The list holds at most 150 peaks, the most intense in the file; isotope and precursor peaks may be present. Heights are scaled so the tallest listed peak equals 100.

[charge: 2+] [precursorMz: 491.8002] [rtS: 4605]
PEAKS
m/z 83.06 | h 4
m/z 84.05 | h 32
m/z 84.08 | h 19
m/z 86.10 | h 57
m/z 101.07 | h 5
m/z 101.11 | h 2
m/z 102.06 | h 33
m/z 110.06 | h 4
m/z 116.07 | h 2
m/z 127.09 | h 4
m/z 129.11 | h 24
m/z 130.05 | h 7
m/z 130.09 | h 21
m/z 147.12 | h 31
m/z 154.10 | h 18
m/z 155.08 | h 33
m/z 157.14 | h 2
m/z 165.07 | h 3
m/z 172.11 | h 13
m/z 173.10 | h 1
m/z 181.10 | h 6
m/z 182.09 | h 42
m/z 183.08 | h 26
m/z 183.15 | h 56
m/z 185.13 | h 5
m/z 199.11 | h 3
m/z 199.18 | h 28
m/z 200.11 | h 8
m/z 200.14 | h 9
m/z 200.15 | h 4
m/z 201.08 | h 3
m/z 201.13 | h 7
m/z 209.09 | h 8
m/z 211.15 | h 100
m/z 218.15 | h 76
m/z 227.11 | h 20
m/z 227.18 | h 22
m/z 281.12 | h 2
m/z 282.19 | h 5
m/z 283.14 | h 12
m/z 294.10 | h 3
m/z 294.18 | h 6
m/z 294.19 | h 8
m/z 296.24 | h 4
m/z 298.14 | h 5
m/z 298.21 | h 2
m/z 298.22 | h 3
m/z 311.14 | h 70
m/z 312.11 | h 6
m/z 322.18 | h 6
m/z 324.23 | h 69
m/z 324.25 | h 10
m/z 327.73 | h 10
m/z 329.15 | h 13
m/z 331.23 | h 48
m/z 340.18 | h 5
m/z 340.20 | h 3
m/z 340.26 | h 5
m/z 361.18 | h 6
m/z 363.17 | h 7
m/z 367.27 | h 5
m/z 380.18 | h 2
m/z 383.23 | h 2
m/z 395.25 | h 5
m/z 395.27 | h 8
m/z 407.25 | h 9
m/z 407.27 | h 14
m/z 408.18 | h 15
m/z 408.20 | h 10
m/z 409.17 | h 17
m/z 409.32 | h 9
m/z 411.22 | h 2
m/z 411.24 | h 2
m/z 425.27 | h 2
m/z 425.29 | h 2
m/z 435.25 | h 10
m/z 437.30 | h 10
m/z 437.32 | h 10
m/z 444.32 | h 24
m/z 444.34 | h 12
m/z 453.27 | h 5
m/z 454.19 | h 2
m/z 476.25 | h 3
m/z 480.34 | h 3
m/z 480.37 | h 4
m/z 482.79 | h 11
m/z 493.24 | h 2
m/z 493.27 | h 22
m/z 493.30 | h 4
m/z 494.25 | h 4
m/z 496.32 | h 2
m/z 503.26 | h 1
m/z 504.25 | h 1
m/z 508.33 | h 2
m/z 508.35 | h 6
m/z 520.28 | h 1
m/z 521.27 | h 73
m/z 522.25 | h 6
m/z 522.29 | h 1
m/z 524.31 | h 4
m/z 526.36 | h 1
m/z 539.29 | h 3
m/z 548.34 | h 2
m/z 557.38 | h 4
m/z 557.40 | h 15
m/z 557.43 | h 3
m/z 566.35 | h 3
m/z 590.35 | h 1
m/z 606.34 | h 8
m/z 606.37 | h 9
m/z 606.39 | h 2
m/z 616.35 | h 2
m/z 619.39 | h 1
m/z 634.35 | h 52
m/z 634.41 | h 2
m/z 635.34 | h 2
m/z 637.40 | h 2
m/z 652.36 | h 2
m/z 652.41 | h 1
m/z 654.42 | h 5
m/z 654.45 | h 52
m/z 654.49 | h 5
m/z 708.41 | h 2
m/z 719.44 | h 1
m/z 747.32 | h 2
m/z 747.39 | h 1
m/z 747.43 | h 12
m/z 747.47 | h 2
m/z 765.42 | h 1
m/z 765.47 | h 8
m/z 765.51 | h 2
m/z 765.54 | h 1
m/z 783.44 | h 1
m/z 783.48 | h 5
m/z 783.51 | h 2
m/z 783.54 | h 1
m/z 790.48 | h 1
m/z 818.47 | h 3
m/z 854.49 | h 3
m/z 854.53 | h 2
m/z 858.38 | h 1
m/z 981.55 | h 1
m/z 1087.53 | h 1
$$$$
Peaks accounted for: {"101.07": "a1", "147.12": "y1", "172.11": "a2", "182.09": "b2-H2O", "183.08": "b2-NH3", "183.15": "internal PL-CO", "199.18": "internal LI-CO", "200.11": "b2", "200.14": "y2-H2O", "201.13": "y2-NH3", "211.15": "internal PL", "218.15": "y2", "227.18": "internal LI", "311.14": "b3-H2O", "312.11": "b3-NH3", "324.23": "internal PLI", "327.73": "y6++", "329.15": "b3", "331.23": "y3", "340.26": "internal LII", "408.18": "b4-H2O", "409.17": "b4-NH3", "444.32": "y4", "453.27": "internal EPLI", "482.79": "precursor-H2O++", "508.35": "internal PLIIA", "521.27": "b5-H2O", "522.25": "b5-NH3", "539.29": "b5", "557.40": "y5", "634.35": "b6-H2O", "635.34": "b6-NH3", "652.36": "b6", "654.45": "y6", "747.43": "b7-H2O", "783.48": "y7", "818.47": "b8-H2O", "854.53": "y8"}
Hits:
- QAEPLIIAK (confidence 0.99)
Monoisotopic mass: 981.5859 Da
Matched intensity: 59%
Bonds covered: 8 of 8
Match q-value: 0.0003
Organism: Helicobacter pylori
Precursor neutral mass: 981.586 Da

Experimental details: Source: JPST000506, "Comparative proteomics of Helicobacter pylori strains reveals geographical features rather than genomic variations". Sample conditions: organism: Helicobacter pylori. Cleavage enzyme: trypsin.